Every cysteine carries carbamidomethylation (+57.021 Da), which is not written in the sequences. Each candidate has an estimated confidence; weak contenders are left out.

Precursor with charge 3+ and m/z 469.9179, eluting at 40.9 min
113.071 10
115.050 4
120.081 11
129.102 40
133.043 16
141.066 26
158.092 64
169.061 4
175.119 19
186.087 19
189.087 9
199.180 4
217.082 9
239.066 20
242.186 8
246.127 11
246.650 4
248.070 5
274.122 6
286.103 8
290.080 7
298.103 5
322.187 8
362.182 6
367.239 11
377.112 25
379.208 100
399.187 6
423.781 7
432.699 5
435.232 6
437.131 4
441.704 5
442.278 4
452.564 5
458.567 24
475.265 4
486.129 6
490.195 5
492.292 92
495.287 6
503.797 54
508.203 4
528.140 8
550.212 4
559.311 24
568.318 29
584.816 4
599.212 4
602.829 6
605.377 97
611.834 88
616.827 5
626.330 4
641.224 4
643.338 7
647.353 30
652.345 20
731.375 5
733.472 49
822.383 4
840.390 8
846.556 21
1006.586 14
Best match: NASECLKLLGFR
Probability correct: 0.99
Alternatives: none
Modified residues: only the fixed ones
Monoisotopic mass: 1406.7340 Da
Mass error: -1.5 ppm
Bonds covered: 11 of 11
Neutral mass: 1406.732 Da
Peak labels:
y1: 175.119
y2: 322.187
y3: 379.208
y4: 492.292
y4++: 246.650
y5: 605.377
y6: 733.472
y6++: 367.239
y7: 846.556
y7++: 423.781
y8: 1006.586
y8++: 503.797
y9++: 568.318
y10++: 611.834
y11++: 647.353
b2: 186.087
y3-NH3: 362.182
y4-NH3: 475.265
y8-NH3++: 495.287
y9-H2O++: 559.311
y10-H2O++: 602.829
b2-NH3: 169.061
a2: 158.092
SE-CO internal: 189.087
SE internal: 217.082
LK internal: 242.186
CL-CO internal: 246.127
CL internal: 274.122
EC internal: 290.080
SEC internal: 377.112
SECL internal: 490.195
imm. F: 120.081
imm. C(cam): 133.043

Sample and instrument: The sample: run type: standard. Ion dissociation was performed by HCD. The peptides are synthetic standards.